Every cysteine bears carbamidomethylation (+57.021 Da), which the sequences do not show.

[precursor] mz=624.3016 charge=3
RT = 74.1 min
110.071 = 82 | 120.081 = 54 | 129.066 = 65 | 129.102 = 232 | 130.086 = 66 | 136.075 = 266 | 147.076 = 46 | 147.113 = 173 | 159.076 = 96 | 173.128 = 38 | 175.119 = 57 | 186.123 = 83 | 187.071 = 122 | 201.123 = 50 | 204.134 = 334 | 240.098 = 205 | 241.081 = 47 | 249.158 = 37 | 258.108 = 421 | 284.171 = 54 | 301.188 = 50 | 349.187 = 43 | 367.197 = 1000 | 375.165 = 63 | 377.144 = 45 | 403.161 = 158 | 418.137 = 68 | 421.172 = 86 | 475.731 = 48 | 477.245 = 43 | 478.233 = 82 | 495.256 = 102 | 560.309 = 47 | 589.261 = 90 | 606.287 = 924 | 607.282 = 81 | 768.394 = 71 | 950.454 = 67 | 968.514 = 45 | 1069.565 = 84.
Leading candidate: DAVCEQVTTVNQEIHK, 0.90
Mass error: -3.3 ppm
Matched intensity: 18%
Cleavages seen: 6 of 15
Source protein: Kinetochore protein Nuf2 (Nuf2, Q99P69)
Organism: Mus musculus
Precursor neutral mass: 1869.883 Da
Order taken from the database: D1-A2, V3-V7, T9-V10, N11-I14
Peaks accounted for: {"imm H": 110.071, "y1-H2O": 129.102, "y1-NH3": 130.086, "y1": 147.113, "a2": 159.076, "b2": 187.071, "y2": 284.171, "y6": 768.394, "y8": 968.514, "y9": 1069.565}

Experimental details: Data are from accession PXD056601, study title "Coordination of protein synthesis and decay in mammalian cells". Origin (species): Mus musculus. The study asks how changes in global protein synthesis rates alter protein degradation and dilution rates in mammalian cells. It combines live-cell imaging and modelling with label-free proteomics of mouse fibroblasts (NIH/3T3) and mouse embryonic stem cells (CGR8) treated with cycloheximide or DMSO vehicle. Proteolysis was carried out with trypsin. Acquisition details: instrument Orbitrap Exploris 480, fragmentation HCD.